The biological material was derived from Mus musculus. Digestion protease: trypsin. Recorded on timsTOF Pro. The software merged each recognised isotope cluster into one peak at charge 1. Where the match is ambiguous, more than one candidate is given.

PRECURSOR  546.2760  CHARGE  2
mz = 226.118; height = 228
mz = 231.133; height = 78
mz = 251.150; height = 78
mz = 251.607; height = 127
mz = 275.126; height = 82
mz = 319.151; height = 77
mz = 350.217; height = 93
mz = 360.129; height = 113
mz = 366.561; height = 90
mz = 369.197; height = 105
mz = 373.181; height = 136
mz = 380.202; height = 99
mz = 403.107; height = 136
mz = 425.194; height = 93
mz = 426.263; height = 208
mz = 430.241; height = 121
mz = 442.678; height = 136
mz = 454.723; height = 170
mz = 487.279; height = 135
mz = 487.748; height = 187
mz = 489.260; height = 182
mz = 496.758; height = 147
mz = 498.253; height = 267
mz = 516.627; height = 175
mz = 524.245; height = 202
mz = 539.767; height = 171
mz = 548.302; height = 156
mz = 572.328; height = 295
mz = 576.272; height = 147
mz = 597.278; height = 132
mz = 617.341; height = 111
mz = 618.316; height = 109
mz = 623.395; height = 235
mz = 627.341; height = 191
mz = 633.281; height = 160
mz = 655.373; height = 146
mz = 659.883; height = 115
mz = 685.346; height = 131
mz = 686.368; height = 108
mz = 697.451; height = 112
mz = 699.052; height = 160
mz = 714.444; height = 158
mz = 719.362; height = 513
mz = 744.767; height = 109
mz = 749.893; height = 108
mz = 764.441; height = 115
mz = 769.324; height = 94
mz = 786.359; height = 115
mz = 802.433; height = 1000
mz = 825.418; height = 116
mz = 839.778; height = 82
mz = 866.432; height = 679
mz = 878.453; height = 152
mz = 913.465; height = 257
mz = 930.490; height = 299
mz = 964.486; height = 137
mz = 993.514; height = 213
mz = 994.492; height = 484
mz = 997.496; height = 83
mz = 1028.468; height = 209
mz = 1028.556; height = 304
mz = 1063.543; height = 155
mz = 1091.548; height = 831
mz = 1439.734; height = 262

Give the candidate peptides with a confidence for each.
{"PQFM[Oxidation]FHLR": "very high"}

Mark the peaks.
{"802.43": "y6-CH4SO", "1091.55": "precursor", "866.43": "y6", "719.36": "y5", "994.49": "y7", "930.49": "y7-CH4SO", "572.33": "y4", "226.12": "b2", "373.18": "b3"}

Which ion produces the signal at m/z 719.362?
The ion y5 gives the peak at m/z 719.362; it corresponds to the last 5 residues (MFHLR), charge 1+.

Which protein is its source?
Protein transport protein Sec23A (Sec23a, Q01405), residues 578 to 585; number of other genes with the same peptide: 1.